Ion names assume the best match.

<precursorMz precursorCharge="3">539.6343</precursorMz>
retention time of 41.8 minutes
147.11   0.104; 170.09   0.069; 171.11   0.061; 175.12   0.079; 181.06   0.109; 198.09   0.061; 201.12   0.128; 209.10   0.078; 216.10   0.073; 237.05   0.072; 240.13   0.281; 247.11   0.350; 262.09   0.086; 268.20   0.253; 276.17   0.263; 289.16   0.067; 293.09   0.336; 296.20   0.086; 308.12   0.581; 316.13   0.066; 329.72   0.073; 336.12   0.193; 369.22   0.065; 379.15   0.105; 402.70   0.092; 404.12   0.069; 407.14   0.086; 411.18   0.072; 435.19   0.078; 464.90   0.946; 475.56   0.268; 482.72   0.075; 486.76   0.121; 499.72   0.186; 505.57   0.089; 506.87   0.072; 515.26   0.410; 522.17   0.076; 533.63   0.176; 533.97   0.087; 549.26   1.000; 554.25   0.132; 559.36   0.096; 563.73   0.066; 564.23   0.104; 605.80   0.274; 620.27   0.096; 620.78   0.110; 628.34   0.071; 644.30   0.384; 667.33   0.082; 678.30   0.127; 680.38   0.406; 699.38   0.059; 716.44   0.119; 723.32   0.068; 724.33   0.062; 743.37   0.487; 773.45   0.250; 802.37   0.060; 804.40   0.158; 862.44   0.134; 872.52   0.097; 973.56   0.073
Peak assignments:
  680.38 y(12) 2+
  240.13 b(2)-H2O
  773.45 y(6)
  533.63 precursor-H2O 3+
  147.11 y(1)
  872.52 y(7)
  559.36 y(4)
  329.72 y(5) 2+
  973.56 y(8)
Candidates:
1. EKPTSTTVDVNK(cam)LK (confidence 0.35)
2. none of these (confidence 0.65)
Measured neutral mass: 1615.881 Da

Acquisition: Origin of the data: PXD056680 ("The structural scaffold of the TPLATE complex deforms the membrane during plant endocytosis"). Origin (species): Arabidopsis thaliana. The proteins were cleaved with trypsin.